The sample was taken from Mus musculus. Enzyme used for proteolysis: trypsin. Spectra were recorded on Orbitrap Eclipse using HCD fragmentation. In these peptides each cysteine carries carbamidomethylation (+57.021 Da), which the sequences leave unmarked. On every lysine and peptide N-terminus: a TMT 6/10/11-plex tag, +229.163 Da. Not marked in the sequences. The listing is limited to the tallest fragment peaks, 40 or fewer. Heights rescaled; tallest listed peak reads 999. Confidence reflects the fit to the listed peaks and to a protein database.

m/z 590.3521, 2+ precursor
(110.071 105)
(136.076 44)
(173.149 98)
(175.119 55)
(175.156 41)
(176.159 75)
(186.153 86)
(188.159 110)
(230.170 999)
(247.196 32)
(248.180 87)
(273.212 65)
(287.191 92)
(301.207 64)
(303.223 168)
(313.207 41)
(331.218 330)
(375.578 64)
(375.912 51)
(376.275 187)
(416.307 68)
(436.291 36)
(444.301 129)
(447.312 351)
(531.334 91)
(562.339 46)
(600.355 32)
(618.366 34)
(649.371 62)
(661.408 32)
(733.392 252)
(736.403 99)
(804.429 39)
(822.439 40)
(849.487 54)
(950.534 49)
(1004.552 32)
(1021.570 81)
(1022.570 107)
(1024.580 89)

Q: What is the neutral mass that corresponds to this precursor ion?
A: The neutral mass is 1178.690 Da, from (m/z − 1.00728) × 2.

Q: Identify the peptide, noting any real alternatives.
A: TLSSDAK, 99%

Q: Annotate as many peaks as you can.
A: 230.170 is tag ion | 303.223 is a1 | 331.218 is b1 | 376.275 is y1 | 416.307 is a2 | 444.301 is b2 | 447.312 is y2 | 531.334 is b3 | 562.339 is y3 | 600.355 is b4-H2O | 618.366 is b4 | 649.371 is y4 | 733.392 is b5 | 736.403 is y5 | 804.429 is b6 | 849.487 is y6

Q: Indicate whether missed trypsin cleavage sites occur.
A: The peptide contains none.